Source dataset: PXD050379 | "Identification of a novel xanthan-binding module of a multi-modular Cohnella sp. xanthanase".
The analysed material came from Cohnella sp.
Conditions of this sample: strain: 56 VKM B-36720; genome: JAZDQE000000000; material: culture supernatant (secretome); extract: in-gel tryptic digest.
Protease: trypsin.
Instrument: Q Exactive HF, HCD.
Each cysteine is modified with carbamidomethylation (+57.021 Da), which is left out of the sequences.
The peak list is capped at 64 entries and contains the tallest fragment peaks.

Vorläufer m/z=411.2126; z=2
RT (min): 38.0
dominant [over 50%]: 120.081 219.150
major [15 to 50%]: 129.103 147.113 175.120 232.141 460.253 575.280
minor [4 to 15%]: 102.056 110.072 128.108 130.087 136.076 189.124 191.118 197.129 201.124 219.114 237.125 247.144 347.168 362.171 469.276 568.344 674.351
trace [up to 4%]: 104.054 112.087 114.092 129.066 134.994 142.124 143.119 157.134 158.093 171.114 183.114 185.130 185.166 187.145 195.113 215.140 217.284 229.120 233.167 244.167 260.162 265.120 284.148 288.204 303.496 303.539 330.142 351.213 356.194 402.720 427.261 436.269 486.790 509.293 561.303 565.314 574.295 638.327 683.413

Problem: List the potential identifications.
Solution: {"FVDLN[+0.9840]GR": "99%"}

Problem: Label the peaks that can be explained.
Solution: imm. F 120.081, a2 219.150, y5 575.280, y2 232.141, y4 460.253, y1 175.120, y3 347.168, y6 674.351, b2 247.144, internal DL-CO 201.124, b3 362.171, y3-NH3 330.142, y1-NH3 158.093, internal DL 229.120, imm. R-NH3 112.087

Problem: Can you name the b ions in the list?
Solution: b2 and b3.

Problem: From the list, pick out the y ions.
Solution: y1, y2, y3, y4, y5 and y6.